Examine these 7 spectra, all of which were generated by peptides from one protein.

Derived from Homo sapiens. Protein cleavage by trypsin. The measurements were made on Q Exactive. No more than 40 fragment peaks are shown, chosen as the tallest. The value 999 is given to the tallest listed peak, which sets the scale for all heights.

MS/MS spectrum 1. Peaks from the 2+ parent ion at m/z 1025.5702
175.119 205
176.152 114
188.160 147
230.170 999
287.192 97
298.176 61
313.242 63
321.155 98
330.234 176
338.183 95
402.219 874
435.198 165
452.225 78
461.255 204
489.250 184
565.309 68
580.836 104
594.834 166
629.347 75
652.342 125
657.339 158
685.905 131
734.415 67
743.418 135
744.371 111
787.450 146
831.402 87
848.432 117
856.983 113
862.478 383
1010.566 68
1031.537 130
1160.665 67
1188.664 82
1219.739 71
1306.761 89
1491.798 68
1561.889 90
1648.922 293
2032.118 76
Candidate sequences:
1. [+229.1629]-GDSPASSK[+229.1629]PISINYR	confident
Identified fragments: [(175.119, "y1+"), (338.183, "y2+"), (452.225, "y3+"), (565.309, "y4+"), (652.342, "y5+"), (862.478, "y7+"), (1219.739, "y8+"), (1306.761, "y9+"), (1561.889, "y12+"), (1648.922, "y13+"), (287.192, "b1+"), (402.219, "b2+"), (489.250, "b3+"), (657.339, "b5+"), (744.371, "b6+"), (831.402, "b7+"), (1188.664, "b8+"), (594.834, "b8++"), (743.418, "b11++"), (856.983, "b13++"), (321.155, "y2-NH3+"), (435.198, "y3-NH3+"), (734.415, "b11-H2O++"), (461.255, "a3+"), (629.347, "a5+"), (1160.665, "a8+"), (298.176, "internal PIS"), (230.170, "whole tag")]

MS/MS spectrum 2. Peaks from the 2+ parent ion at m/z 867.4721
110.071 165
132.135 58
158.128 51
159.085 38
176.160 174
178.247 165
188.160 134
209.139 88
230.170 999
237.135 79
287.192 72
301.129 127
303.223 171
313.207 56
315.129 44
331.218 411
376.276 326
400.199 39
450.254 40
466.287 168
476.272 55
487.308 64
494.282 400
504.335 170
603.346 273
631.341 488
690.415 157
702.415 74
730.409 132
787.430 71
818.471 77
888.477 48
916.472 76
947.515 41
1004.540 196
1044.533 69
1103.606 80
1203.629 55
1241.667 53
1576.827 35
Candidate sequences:
1. [+229.1629]-TYHVGEQWQK[+229.1629]	confident
Identified fragments: [(376.276, "y1+"), (504.335, "y2+"), (690.415, "y3+"), (818.471, "y4+"), (947.515, "y5+"), (1004.540, "y6+"), (1103.606, "y7+"), (331.218, "b1+"), (494.282, "b2+"), (631.341, "b3+"), (730.409, "b4+"), (787.430, "b5+"), (916.472, "b6+"), (1044.533, "b7+"), (487.308, "y2-NH3+"), (476.272, "b2-H2O+"), (303.223, "a1+"), (466.287, "a2+"), (603.346, "a3+"), (702.415, "a4+"), (888.477, "a6+"), (209.139, "internal HV-CO"), (237.135, "internal HV"), (301.129, "internal YH"), (315.129, "internal GEQ"), (400.199, "internal YHV"), (110.071, "Imm-H"), (230.170, "whole tag")]

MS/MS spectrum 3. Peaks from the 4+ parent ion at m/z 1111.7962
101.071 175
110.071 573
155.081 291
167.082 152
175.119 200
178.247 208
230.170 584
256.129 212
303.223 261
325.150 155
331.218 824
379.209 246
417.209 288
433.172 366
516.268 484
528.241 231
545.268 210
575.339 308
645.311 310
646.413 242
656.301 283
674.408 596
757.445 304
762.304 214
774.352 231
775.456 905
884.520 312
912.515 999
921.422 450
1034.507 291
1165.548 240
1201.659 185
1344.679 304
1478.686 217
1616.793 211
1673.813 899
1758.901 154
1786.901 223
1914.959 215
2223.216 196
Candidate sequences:
1. [+229.1629]-TPFVTHPGYDTGNGIQLPGTSGQQPSVGQQMIFEEHGFR	confident
Identified fragments: [(175.119, "y1+"), (379.209, "y3+"), (516.268, "y4+"), (645.311, "y5+"), (774.352, "y6+"), (921.422, "y7+"), (1034.507, "y8+"), (1165.548, "y9+"), (1478.686, "y12+"), (331.218, "b1+"), (575.339, "b3+"), (674.408, "b4+"), (775.456, "b5+"), (912.515, "b6+"), (1344.679, "b10+"), (1616.793, "b13+"), (1673.813, "b14+"), (1786.901, "b15+"), (1914.959, "b16+"), (757.445, "b5-H2O+"), (303.223, "a1+"), (646.413, "a4+"), (884.520, "a6+"), (1758.901, "a15+"), (155.081, "internal PG"), (256.129, "internal PGT"), (433.172, "internal PGYD"), (528.241, "internal PGTSGQ"), (101.071, "Imm-Q"), (110.071, "Imm-H"), (230.170, "whole tag")]

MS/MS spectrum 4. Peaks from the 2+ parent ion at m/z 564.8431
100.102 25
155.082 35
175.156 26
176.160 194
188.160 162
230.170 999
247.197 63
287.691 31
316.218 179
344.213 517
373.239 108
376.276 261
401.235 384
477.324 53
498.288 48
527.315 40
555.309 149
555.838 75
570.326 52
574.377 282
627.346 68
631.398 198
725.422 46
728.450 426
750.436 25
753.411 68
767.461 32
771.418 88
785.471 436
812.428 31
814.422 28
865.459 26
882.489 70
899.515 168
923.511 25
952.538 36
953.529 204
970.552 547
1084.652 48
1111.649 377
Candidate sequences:
1. [+229.1629]-NGPGPTK[+229.1629]	confident
Identified fragments: [(376.276, "y1+"), (477.324, "y2+"), (574.377, "y3+"), (631.398, "y4+"), (728.450, "y5+"), (785.471, "y6+"), (344.213, "b1+"), (401.235, "b2+"), (498.288, "b3+"), (555.309, "b4+"), (753.411, "b6+"), (767.461, "y6-H2O+"), (316.218, "a1+"), (373.239, "a2+"), (527.315, "a4+"), (555.838, "prec-H2O++"), (155.082, "internal GP"), (230.170, "whole tag")]

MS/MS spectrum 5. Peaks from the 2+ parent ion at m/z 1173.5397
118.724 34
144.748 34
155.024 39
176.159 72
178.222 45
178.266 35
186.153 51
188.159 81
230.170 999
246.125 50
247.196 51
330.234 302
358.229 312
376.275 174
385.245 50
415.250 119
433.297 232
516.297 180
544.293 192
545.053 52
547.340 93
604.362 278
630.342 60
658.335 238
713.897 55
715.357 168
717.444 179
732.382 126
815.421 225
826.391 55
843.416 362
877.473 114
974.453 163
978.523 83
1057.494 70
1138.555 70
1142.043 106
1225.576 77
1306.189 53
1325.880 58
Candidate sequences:
1. [+229.1629]-QGENGQMM[+15.9949]SC[+57.0215]TC[+57.0215]LGNGK[+229.1629]	probable
Identified fragments: [(376.275, "y1+"), (433.297, "y2+"), (547.340, "y3+"), (604.362, "y4+"), (717.444, "y5+"), (877.473, "y6+"), (978.523, "y7+"), (1138.555, "y8+"), (1225.576, "y9+"), (358.229, "b1+"), (415.250, "b2+"), (544.293, "b3+"), (658.335, "b4+"), (715.357, "b5+"), (843.416, "b6+"), (974.453, "b7+"), (826.391, "b6-NH3+"), (1057.494, "b8-CH4SO+"), (330.234, "a1+"), (516.297, "a3+"), (630.342, "a4+"), (815.421, "a6+"), (230.170, "whole tag")]

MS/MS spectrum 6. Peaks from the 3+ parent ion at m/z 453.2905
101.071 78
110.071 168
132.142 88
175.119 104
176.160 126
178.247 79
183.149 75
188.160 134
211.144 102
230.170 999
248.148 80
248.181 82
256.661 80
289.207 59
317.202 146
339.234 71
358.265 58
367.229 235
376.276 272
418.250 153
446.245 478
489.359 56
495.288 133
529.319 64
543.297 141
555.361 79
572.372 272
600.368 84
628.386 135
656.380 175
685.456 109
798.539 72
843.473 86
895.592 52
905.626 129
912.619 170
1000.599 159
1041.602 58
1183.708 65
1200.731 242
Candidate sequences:
1. [+229.1629]-SEPLIGRK[+229.1629]	confident
Identified fragments: [(376.276, "y1+"), (912.619, "y6+"), (317.202, "b1+"), (446.245, "b2+"), (543.297, "b3+"), (656.380, "b4+"), (358.265, "y1-H2O+"), (572.372, "y3-NH3+"), (685.456, "y4-NH3+"), (798.539, "y5-NH3+"), (895.592, "y6-NH3+"), (289.207, "a1+"), (418.250, "a2+"), (628.386, "a4+"), (230.170, "whole tag")]

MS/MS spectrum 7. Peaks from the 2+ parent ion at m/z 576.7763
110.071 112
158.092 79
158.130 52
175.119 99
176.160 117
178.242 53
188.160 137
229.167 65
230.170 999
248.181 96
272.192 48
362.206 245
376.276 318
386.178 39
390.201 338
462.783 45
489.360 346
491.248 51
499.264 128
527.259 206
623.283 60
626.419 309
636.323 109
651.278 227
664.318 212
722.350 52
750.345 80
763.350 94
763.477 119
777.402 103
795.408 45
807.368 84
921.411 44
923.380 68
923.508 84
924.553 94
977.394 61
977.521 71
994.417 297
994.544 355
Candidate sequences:
1. [+229.1629]-C[+57.0215]TC[+57.0215]VGNGR	confident
Identified fragments: [(175.119, "y1+"), (763.350, "y7+"), (390.201, "b1+"), (491.248, "b2+"), (651.278, "b3+"), (750.345, "b4+"), (807.368, "b5+"), (921.411, "b6+"), (158.092, "y1-NH3+"), (386.178, "y4-NH3+"), (362.206, "a1+"), (623.283, "a3+"), (722.350, "a4+"), (230.170, "whole tag")]

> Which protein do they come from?
Fibronectin (FN1, P02751).